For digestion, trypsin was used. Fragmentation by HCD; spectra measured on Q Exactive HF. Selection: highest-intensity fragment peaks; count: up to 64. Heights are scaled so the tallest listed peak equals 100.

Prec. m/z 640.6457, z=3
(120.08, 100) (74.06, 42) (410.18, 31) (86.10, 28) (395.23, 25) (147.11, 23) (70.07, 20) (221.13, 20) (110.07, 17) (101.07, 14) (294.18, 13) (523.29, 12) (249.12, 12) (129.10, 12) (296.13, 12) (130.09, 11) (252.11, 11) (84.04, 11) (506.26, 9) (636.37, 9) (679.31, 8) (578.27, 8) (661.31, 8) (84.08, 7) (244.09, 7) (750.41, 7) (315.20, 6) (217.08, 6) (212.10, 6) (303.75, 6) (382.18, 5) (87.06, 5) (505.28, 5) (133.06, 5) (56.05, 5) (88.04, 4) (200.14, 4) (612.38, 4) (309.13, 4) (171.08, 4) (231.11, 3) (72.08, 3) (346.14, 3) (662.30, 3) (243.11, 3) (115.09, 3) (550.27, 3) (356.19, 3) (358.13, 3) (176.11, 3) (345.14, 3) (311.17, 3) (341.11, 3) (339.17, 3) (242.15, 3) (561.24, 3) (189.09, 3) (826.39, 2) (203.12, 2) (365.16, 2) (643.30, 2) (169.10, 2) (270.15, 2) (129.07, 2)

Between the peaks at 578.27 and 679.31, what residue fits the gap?
The difference is 101.04, which corresponds to threonine (T), residue mass 101.05.

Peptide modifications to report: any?
No.

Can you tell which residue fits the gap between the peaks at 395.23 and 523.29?
They sit 128.06 apart, and that matches glutamine (Q) (residue mass 128.06).

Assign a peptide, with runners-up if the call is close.
TGHNPATFTDQNIQTFK
Conf.: confident

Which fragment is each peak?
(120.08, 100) [imm F] (74.06, 42) [y1 2+] (410.18, 31) [b4] (86.10, 28) [imm L/I] (395.23, 25) [y3] (147.11, 23) [y1] (70.07, 20) [imm P] (221.13, 20) [int TF-CO] (110.07, 17) [imm H] (101.07, 14) [imm Q] (294.18, 13) [y2] (523.29, 12) [y4] (249.12, 12) [int TF] (129.10, 12) [y1-H2O] (296.13, 12) [b3] (130.09, 11) [y1-NH3] (252.11, 11) [int HN] (84.04, 11) [imm Q-NH3] (506.26, 9) [y4-NH3] (636.37, 9) [y5] (679.31, 8) [b7] (578.27, 8) [b6] (661.31, 8) [b7-H2O] (84.08, 7) [imm K-NH3] (244.09, 7) [int DQ] (750.41, 7) [y6] (315.20, 6) [unknown] (217.08, 6) [int TD] (212.10, 6) [int NP] (303.75, 6) [unknown] (382.18, 5) [a4] (87.06, 5) [imm N] (505.28, 5) [y4-H2O] (133.06, 5) [unknown] (56.05, 5) [unknown] (88.04, 4) [imm D] (200.14, 4) [unknown] (612.38, 4) [unknown] (309.13, 4) [int GHN] (171.08, 4) [unknown] (231.11, 3) [int TF-H2O] (72.08, 3) [unknown] (346.14, 3) [unknown] (662.30, 3) [unknown] (243.11, 3) [int QN] (115.09, 3) [unknown] (550.27, 3) [unknown] (356.19, 3) [int QNI] (358.13, 3) [int DQN] (176.11, 3) [unknown] (345.14, 3) [int TDQ] (311.17, 3) [unknown] (341.11, 3) [unknown] (339.17, 3) [unknown] (242.15, 3) [int IQ] (561.24, 3) [b6-NH3] (189.09, 3) [int TD-CO] (826.39, 2) [b8] (203.12, 2) [unknown] (365.16, 2) [unknown] (643.30, 2) [unknown] (169.10, 2) [int PA] (270.15, 2) [int PAT] (129.07, 2) [unknown]

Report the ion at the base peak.
The signal at m/z 120.08 is annotated imm F: the immonium ion of phenylalanine.